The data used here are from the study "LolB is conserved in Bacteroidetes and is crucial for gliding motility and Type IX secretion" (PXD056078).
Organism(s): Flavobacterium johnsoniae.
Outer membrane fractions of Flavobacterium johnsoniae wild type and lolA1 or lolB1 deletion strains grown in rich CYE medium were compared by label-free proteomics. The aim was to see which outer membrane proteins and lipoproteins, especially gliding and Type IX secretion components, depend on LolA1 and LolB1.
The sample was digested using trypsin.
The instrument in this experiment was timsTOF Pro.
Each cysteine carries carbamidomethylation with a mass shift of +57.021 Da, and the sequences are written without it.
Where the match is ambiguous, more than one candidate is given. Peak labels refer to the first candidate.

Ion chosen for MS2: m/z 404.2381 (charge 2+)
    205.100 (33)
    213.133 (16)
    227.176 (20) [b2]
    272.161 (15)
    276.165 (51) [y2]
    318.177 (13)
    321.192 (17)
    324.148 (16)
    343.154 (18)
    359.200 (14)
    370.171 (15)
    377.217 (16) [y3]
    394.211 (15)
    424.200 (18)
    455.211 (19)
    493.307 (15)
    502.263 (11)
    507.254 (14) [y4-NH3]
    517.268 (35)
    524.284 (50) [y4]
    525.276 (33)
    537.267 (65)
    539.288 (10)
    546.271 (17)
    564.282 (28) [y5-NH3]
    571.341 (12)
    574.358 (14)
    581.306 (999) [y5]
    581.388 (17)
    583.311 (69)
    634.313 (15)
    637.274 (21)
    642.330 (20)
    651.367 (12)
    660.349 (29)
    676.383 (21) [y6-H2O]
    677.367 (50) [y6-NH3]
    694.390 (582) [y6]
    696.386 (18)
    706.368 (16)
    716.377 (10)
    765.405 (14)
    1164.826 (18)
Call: ILGFTTR
Probability correct: 0.99
Molecular formula: C37H62N10O10
Calculated mass: 806.4650 Da
Error: -4.2 ppm
Matched intensity: 73%
Precursor neutral mass: 806.462 Da